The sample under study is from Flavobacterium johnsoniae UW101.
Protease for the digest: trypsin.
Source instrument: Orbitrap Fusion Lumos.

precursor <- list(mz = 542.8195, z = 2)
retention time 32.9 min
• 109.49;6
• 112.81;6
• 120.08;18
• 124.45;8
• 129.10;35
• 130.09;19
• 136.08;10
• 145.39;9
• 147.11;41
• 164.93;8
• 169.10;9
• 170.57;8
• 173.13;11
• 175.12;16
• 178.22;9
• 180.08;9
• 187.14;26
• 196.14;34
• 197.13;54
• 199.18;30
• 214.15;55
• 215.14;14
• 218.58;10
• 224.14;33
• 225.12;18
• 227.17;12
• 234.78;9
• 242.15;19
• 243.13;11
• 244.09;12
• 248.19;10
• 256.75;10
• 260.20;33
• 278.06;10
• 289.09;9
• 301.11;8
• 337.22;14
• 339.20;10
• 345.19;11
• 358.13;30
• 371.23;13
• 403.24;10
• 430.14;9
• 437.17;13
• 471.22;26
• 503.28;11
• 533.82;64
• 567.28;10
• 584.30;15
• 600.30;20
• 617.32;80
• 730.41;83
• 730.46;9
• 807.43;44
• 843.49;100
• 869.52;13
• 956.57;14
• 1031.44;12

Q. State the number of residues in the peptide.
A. The peptide has 9 residues.

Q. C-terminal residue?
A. K (lysine).

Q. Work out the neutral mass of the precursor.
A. 1083.624 Da = 2 × (m/z − 1.00728).

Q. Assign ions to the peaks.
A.
129.10,y(1)-H2O+
130.09,y(1)-NH3+
147.11,y(1)+
199.18,int. LL-CO
214.15,a(2)+
215.14,int. EI-CO
224.14,b(2)-H2O+
225.12,b(2)-NH3+
227.17,int. LL
242.15,b(2)+
243.13,int. EI
244.09,int. NE
260.20,y(2)+
337.22,b(3)-H2O+
358.13,int. NNE
371.23,y(3)-H2O+
471.22,int. INNE
503.28,y(4)+
533.82,precursor-H2O++
600.30,y(5)-NH3+
617.32,y(5)+
730.41,y(6)+
807.43,b(7)-H2O+
843.49,y(7)+
956.57,y(8)+

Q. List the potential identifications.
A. QLLINNEIK (0.99)

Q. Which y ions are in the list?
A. y1, y2, y4, y5, y6, y7 and y8.

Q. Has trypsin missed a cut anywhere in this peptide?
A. None.

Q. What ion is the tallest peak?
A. Peak m/z 843.49 -> y(7)+: the last 7 residues (LINNEIK), charge 1+.